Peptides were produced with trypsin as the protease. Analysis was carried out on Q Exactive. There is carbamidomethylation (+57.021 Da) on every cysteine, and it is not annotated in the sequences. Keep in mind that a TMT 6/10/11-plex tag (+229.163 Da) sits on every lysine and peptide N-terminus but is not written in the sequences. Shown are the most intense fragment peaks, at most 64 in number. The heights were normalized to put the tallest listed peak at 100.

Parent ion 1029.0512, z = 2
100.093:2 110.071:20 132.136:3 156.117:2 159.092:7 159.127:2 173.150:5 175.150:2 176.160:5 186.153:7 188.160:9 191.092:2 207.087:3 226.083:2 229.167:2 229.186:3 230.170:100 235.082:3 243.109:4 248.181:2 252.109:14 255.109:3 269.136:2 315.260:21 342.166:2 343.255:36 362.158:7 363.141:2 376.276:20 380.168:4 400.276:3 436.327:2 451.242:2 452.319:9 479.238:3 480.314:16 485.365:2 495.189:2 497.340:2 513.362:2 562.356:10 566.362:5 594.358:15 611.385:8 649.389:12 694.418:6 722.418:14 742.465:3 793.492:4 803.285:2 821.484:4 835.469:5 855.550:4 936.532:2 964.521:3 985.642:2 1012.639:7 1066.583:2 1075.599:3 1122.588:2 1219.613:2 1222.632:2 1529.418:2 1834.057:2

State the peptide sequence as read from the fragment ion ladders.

The precursor, m/z 1029.0512 with charge state 2+, has neutral mass 2056.088 Da.

y ladder, read from the C-terminal end, beginning with water plus a proton (19.018):
y1 376.276: +357.258 = K(+229.16)
y2 562.356: +186.080 = W
y3 649.389: +87.033 = S
y4 835.469: +186.080 = W
y5 964.521: +129.052 = E
y7 1122.588: +158.067 = a gap that may be A + S, or G + T (this step gives no order)
Last y ion to whole peptide (MH+): 934.51 = a stretch of undetermined residues

Here is the b series, read from the N-terminus and starting from a proton (1.007):
b1 343.255: +342.248 = L/I with the terminal +229.16
b2 480.314: +137.059 = H
b3 594.358: +114.044 = N
b4 722.418: +128.060 = Q
b5 821.484: +99.066 = V
b(n) 1222.632: +401.148 = a stretch of undetermined residues

Between the cleavages of b 821.484 and y 1122.588, by the precursor mass: 114.03 = N

So far the sequence reads LHNQVN<158.067>EWSWK, with masses in place of the unread parts. I and L are not distinguished.

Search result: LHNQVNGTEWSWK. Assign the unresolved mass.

158.067 Da is GT, whose residues add up to 158.069.
The peptide's calculated mass is 2056.090 Da.

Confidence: secure, 99%
Annotation: y1 (376.276), y2 (562.356), y3 (649.389), y4 (835.469), y5 (964.521), y7 (1122.588), b1 (343.255), b2 (480.314), b3 (594.358), b4 (722.418), b5 (821.484), b9 (1222.632), a1 (315.260), a2 (452.319), a3 (566.362), a4 (694.418), a5 (793.492), NQ internal (243.109), HN internal (252.109), HNQ internal (380.168), HNQV internal (479.238), immonium H (110.071), immonium W (159.092), whole tag (230.170)